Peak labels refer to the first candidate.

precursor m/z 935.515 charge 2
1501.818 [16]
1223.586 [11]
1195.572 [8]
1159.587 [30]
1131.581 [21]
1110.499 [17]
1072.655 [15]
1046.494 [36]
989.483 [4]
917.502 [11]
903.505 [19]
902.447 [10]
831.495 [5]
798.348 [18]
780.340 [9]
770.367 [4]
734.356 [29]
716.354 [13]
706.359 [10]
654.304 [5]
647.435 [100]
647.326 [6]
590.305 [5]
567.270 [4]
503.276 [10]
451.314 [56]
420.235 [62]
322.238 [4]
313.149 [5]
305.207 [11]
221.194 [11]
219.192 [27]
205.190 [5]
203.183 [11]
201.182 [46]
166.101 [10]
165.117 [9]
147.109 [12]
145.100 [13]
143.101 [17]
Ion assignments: [(313.149, "internal-GSPA"), (420.235, "b1"), (451.314, "y1"), (503.276, "b2-CH4SO"), (567.270, "b2"), (590.305, "b3-CH4SO"), (647.326, "b4-CH4SO"), (647.435, "y3"), (654.304, "b3"), (734.356, "b5-CH4SO"), (780.340, "b5-H2O"), (798.348, "b5"), (902.447, "b7-CH4SO"), (903.505, "precursor-CH4SO++"), (1046.494, "b9-CH4SO"), (1072.655, "y8"), (1110.499, "b9"), (1159.587, "b10-CH4SO"), (1223.586, "b10")]
ID: (+304.21)-DM(+15.99)SGSPASGIPVK(+304.21), 0.99
Elemental formula: C66[13C]14H136N20[15N]2O26S | Share of listed intensity explained: 63% | Backbone bonds with an ion: 7 of 12 | Organism: Bos taurus

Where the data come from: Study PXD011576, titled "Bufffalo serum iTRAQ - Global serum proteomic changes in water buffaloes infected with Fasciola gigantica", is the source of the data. Biological source: Bos taurus. The study examines how infection with the liver fluke Fasciola gigantica changes the serum proteome of water buffaloes, in search of diagnostic biomarkers. Infected and mock-infected buffaloes were sampled at 3, 42 and 70 days post-infection, and pooled serum samples were compared by iTRAQ 8-plex labelling. Selected proteins were then validated by PRM. Conditions of this sample: material: serum; extract: abundant protein depletion (ProteoMiner), tryptic peptides. Proteins were subjected to digestion with trypsin. Which instrument and fragmentation? LTQ Orbitrap and HCD.